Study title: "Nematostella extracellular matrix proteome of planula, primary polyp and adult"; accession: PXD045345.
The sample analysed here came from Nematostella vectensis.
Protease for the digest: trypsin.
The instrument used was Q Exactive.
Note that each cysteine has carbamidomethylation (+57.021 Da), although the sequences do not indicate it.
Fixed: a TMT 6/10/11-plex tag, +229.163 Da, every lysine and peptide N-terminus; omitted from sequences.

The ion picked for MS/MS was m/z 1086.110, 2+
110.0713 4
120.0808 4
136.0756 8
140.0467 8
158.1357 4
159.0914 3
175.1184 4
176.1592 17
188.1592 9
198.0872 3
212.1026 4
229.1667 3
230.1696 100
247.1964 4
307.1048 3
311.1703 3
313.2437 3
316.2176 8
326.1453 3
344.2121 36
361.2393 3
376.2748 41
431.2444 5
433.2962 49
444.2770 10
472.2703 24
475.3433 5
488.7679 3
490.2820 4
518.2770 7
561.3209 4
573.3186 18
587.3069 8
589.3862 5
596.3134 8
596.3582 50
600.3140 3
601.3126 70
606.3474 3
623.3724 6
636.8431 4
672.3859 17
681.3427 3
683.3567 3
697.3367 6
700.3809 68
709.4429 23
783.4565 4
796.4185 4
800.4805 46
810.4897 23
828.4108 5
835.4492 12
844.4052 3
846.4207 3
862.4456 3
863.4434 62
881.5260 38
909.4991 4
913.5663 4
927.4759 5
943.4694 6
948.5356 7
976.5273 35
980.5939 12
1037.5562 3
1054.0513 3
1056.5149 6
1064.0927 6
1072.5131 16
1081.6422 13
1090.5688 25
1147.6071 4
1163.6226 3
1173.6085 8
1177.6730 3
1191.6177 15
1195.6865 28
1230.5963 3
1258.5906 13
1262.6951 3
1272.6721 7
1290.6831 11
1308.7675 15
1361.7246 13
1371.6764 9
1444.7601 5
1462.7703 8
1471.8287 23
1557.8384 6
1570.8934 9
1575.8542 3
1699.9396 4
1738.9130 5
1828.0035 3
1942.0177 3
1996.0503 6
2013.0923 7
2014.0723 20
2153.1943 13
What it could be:
1) NQEVYINTVATLYGK	99%
Mods: only the fixed ones
Molecular formula: C93[13C]8H161N21[15N]2O29
Calculated mass: 2170.2040 Da
Bonds covered: 14 of 14
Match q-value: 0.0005
Residues whose order the peaks leave open: none
Marked peaks:
immonium Y	136.0756
whole tag	230.1696
a(1)	316.2176
b(1)	344.2121
y(1)	376.2748
y(2)	433.2962
a(2)	444.2770
b(2)	472.2703
a(3)	573.3186
y(3)	596.3582
b(3)	601.3126
a(4)	672.3859
b(4)-NH3	683.3567
b(4)	700.3809
y(4)	709.4429
y(5)	810.4897
a(5)	835.4492
b(5)-NH3	846.4207
b(5)	863.4434
y(6)	881.5260
a(6)	948.5356
b(6)	976.5273
y(7)	980.5939
y(8)	1081.6422
b(7)	1090.5688
a(8)	1163.6226
b(8)-H2O	1173.6085
y(9)-H2O	1177.6730
b(8)	1191.6177
y(9)	1195.6865
a(9)	1262.6951
b(9)-H2O	1272.6721
b(9)	1290.6831
y(10)	1308.7675
b(10)	1361.7246
b(11)-H2O	1444.7601
b(11)	1462.7703
y(11)	1471.8287
b(12)-H2O	1557.8384
y(12)	1570.8934
b(12)	1575.8542
y(13)	1699.9396
b(13)	1738.9130
y(14)	1828.0035